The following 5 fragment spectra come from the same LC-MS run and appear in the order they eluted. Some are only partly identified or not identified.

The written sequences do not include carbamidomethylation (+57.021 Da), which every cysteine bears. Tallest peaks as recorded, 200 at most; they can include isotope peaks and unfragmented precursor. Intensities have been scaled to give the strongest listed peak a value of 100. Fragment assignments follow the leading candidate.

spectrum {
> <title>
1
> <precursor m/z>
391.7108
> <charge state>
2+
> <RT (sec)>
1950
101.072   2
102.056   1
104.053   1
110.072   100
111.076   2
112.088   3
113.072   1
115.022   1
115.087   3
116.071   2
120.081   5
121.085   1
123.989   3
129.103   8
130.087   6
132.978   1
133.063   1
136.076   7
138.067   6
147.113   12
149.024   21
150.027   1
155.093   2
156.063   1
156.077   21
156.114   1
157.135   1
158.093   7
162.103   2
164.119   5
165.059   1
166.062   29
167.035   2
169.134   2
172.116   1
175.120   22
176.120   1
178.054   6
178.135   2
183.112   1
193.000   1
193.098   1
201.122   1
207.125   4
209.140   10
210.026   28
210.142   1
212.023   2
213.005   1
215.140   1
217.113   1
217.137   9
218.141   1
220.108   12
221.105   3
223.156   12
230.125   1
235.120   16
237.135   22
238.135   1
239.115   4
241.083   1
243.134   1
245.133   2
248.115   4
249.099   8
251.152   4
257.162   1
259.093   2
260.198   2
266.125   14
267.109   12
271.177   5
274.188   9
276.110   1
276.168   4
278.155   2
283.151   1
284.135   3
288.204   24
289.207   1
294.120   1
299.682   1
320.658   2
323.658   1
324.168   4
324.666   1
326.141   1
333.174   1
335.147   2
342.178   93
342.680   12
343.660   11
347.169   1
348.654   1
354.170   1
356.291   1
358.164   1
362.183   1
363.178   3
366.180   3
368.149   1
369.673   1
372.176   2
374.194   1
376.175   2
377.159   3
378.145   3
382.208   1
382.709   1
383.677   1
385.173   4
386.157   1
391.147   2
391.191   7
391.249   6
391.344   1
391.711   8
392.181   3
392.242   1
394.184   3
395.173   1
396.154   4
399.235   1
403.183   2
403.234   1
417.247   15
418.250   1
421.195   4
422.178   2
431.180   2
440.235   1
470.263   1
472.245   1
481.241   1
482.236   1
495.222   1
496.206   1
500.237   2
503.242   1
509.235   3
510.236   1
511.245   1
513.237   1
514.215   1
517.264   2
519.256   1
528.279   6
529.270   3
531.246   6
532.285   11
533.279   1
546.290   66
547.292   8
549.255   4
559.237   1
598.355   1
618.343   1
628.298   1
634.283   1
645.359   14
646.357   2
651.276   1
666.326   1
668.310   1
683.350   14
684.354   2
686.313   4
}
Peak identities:
147.11	y1 +K
333.17	y3 +GE
645.36	y6 +QAI
266.13	b2 +HQ
129.10	y1-H2O
130.09	y1-NH3
248.12	b2-H2O
249.10	b2-NH3
217.11	b4-NH3++
245.13	b5-H2O++
382.71	precursor-H2O++
391.71	precursor++
101.07	imm. Q
102.06	imm. E
110.07	imm. H
111.08	imm. H 13C
646.36	y6 13C
Peptide candidates:
1. HQAIGEK | 75%

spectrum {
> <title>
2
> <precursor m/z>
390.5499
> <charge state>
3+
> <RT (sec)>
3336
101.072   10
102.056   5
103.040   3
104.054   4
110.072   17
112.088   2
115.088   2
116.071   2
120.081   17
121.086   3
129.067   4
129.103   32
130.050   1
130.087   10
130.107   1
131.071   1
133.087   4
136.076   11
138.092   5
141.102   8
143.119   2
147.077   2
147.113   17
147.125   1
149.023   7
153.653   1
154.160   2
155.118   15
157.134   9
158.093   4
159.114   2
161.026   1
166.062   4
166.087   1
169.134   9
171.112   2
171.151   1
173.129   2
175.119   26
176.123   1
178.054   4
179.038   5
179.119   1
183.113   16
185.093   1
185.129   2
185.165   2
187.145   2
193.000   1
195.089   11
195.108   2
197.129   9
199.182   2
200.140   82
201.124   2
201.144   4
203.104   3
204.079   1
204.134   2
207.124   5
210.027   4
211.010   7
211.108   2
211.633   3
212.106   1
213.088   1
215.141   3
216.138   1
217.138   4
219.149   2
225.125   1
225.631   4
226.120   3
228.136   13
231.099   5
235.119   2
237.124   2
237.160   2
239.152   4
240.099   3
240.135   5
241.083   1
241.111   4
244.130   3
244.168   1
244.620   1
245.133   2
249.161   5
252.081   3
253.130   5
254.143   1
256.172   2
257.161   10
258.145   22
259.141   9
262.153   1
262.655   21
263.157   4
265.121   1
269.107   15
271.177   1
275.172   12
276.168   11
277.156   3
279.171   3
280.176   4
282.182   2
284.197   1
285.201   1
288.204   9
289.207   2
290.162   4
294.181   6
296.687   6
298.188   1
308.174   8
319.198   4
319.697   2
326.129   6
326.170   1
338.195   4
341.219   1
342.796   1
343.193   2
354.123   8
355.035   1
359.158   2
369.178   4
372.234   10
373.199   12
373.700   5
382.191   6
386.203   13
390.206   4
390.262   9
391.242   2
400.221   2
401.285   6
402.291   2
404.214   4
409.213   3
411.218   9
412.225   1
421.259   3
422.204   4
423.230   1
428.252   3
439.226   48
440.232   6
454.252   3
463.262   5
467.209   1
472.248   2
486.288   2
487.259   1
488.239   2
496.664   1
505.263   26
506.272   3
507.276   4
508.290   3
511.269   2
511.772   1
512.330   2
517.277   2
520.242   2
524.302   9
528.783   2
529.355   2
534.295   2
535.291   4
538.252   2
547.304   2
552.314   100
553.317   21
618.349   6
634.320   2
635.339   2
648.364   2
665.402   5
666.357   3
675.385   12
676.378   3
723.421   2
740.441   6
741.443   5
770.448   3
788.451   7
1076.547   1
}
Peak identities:
147.11	y1 +K
275.17	y2 +Q
138.09	y2++
404.21	y3 +E
505.26	y4 +T
618.35	y5 +L
788.45	y7 +GI
463.26	y8++ +H
528.78	y9++ +M
382.19	b3 +LMH
129.10	y1-H2O
130.09	y1-NH3
257.16	y2-H2O
258.15	y2-NH3
386.20	y3-H2O
487.26	y4-H2O
488.24	y4-NH3
244.13	y4-H2O++
244.62	y4-NH3++
770.45	y7-H2O
454.25	y8-H2O++
211.11	b4-H2O++
534.30	b5-H2O
217.14	a2
284.20	internal GIL
308.17	internal HGI
326.13	internal MHG
359.16	internal TEQ
421.26	internal HGIL
101.07	imm. Q
102.06	imm. E
104.05	imm. M
110.07	imm. H
130.11	y1-H2O 13C
506.27	y4 13C
Peptide candidates:
1. LMHGILTEQK | 99%

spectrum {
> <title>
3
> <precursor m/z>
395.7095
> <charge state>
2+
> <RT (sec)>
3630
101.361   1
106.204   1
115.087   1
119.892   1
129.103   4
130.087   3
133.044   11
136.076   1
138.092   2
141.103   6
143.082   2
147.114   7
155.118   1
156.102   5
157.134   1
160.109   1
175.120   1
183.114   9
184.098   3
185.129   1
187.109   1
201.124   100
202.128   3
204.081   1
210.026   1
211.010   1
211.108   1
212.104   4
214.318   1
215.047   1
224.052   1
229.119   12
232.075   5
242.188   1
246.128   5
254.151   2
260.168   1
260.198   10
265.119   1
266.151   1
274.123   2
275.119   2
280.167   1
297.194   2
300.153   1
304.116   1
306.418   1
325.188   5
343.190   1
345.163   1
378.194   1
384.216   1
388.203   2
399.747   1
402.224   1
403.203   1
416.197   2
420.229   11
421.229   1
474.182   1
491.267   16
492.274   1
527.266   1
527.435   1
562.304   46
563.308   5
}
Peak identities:
147.11	y1 +K
260.20	y2 +I
420.23	y3 +C
491.27	y4 +A
562.30	y5 +A
229.12	b2 +DL
300.15	b3 +A
129.10	y1-H2O
130.09	y1-NH3
242.19	y2-H2O
403.20	y3-NH3
211.11	b2-H2O
201.12	a2
115.09	internal AA-CO
143.08	internal AA
157.13	internal LA-CO
185.13	internal LA
204.08	internal AC-CO
232.08	internal AC
246.13	internal CI-CO
274.12	internal CI
345.16	internal ACI
416.20	internal LAAC
133.04	imm. C(cam)
202.13	a2 13C
421.23	y3 13C
492.27	y4 13C
563.31	y5 13C
Peptide candidates:
1. DLAACIK | 99%

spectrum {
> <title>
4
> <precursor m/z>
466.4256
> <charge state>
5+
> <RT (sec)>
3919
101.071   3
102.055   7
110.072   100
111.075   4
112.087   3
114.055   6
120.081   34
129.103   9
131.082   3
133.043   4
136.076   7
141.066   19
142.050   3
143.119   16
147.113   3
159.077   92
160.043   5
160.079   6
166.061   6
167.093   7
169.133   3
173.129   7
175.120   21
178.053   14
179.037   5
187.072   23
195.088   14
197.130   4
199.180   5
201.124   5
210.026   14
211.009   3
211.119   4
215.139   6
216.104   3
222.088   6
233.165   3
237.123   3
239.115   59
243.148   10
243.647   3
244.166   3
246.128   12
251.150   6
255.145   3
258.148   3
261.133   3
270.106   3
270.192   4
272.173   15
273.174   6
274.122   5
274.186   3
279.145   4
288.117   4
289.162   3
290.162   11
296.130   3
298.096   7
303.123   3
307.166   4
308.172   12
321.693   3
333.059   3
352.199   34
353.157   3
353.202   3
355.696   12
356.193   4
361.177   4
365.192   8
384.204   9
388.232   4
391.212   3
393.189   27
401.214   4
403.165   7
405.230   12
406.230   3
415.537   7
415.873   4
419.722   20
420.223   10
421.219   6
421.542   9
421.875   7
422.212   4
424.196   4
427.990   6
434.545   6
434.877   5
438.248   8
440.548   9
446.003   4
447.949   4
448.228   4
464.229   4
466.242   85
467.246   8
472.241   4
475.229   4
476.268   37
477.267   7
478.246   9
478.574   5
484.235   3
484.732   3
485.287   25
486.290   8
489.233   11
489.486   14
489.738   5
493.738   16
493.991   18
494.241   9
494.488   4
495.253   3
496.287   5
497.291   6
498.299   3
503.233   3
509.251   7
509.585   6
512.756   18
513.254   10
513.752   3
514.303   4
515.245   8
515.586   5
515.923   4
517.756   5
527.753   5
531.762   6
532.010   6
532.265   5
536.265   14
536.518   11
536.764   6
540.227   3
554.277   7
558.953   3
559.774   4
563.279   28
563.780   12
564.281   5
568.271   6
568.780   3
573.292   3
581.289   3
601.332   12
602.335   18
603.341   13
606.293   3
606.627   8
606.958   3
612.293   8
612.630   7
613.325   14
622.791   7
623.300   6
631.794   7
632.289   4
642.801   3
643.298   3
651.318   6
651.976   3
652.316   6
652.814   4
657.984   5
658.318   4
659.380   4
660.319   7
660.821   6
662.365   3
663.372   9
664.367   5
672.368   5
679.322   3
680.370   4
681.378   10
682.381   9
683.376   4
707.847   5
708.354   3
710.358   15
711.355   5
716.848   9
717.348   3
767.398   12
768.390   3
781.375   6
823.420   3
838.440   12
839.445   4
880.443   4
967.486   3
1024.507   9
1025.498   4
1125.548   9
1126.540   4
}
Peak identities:
175.12	y1 +R
274.19	y2 +V
405.23	y3 +M
476.27	y4 +A
613.33	y5 +H
307.17	y5++
355.70	y6++ +P
767.40	y7 +G
384.20	y7++
838.44	y8 +A
419.72	y8++
967.49	y9 +E
1024.51	y10 +G
512.76	y10++
1125.55	y11 +T
563.28	y11++
421.54	y12+++ +H
660.32	y13++ +G
440.55	y13+++
478.25	y14+++ +L
781.38	y15++ +E
558.95	y16+++ +L
612.29	y17+++ +C
657.98	y18+++ +H
187.07	b2 +DA
554.28	y11-H2O++
651.32	y13-H2O++
707.85	y14-H2O++
159.08	a2
167.09	internal GH-CO
195.09	internal GH
211.12	internal HT-CO
239.12	internal HT
246.13	internal CL-CO
251.15	internal LH
274.12	internal CL
288.12	internal TGE
298.10	internal HC
308.17	internal GLH
353.16	internal GHTG
403.17	internal CLE
536.27	internal PHAMV
540.23	internal HCLE
102.06	imm. E
110.07	imm. H
112.09	imm. R-NH3
133.04	imm. C(cam)
111.08	imm. H 13C
160.08	a2 13C
406.23	y3 13C
420.22	y8++ 13C
421.88	y12+++ 13C
422.21	y12+++ 13C2
477.27	y4 13C
513.25	y10++ 13C
513.75	y10++ 13C2
563.78	y11++ 13C
564.28	y11++ 13C2
612.63	y17+++ 13C
658.32	y18+++ 13C
660.82	y13++ 13C
708.35	y14-H2O++ 13C
839.45	y8 13C
Peptide candidates:
1. DAGLHCLELGHTGEAGPHAMVR | 99%

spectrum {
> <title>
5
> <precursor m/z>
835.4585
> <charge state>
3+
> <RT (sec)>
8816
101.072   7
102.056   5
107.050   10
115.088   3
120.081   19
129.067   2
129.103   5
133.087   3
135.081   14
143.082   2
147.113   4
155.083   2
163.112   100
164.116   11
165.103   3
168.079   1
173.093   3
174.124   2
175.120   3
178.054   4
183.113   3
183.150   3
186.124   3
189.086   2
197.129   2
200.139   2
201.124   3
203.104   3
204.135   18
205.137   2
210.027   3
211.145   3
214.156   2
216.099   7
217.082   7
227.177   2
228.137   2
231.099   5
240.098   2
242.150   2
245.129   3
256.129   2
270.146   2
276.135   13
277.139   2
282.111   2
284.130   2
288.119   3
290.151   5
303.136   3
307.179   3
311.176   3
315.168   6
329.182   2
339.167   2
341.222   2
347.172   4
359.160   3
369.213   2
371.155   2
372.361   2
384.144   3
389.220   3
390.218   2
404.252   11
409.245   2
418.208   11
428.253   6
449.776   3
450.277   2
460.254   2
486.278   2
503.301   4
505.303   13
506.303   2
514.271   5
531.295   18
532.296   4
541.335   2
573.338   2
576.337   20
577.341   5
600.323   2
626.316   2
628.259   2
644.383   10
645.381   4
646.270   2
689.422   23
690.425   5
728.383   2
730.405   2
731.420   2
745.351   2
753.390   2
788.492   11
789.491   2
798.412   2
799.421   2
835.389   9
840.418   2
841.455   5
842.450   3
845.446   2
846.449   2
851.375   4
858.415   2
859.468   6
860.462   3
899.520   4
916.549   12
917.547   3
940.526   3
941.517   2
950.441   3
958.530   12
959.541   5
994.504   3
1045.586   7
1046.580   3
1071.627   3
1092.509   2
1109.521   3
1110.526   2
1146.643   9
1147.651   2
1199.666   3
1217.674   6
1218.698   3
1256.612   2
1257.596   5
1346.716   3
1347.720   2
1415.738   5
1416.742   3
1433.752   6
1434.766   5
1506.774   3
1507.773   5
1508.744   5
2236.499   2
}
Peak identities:
147.11	y1 +K
204.14	y2 +G
404.25	y4 +TV
505.30	y5 +T
576.34	y6 +A
689.42	y7 +L
788.49	y8 +V
916.55	y9 +Q
1045.59	y10 +E
1146.64	y11 +T
1217.67	y12 +A
1346.72	y13 +E
1433.75	y14 +S
143.08	b2 +AA
290.15	b3 +F
418.21	b4 +Q
531.30	b5 +I
644.38	b6 +I
731.42	b7 +S
859.47	b8 +Q
958.53	b9 +V
1071.63	b10 +I
129.10	y1-H2O
186.12	y2-H2O
899.52	y9-NH3
449.78	y9-H2O++
1199.67	y12-H2O
1415.74	y14-H2O
514.27	b5-NH3
841.46	b8-H2O
940.53	b9-H2O
941.52	b9-NH3
115.09	a2
390.22	a4
503.30	a5
155.08	internal AT-H2O
173.09	internal AT
183.11	internal IS-H2O
189.09	internal SE-CO
200.14	internal QV-CO
201.12	internal IS
203.10	internal TT
214.16	internal QI-CO
216.10	internal SQ
217.08	internal SE
227.18	internal II
228.14	internal QV
231.10	internal TE
242.15	internal QI
276.14	internal FQ
288.12	internal SEA
315.17	internal SQV
329.18	internal ISQ
341.22	internal QVI
347.17	internal AFQ
359.16	internal TEQ
389.22	internal FQI
428.25	internal ISQV
460.25	internal AFQI
101.07	imm. Q
102.06	imm. E
120.08	imm. F
205.14	y2 13C
277.14	internal FQ 13C
450.28	y9-H2O++ 13C
506.30	y5 13C
532.30	b5 13C
577.34	y6 13C
645.38	b6 13C
690.43	y7 13C
789.49	y8 13C
917.55	y9 13C
959.54	b9 13C
1046.58	y10 13C
1147.65	y11 13C
1347.72	y13 13C
1416.74	y14-H2O 13C
1434.77	y14 13C
Peptide candidates:
1. AAFQIISQVISEATEQVLATTVGK | 99%

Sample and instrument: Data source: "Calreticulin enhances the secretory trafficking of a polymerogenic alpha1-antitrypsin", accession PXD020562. Species: Homo sapiens. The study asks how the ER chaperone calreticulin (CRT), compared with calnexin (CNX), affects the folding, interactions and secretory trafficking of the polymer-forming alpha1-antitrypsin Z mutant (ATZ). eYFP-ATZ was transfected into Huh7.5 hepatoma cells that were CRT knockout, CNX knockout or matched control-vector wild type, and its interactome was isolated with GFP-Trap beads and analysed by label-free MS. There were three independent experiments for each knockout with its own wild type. Sample details: strain: Huh7.5; material: hepatoma cells; treatment: transfected with eYFP-ATZ; extract: GFP-Trap pull-down of eYFP-ATZ. Digestion enzyme: trypsin. Which fragmentation method? HCD.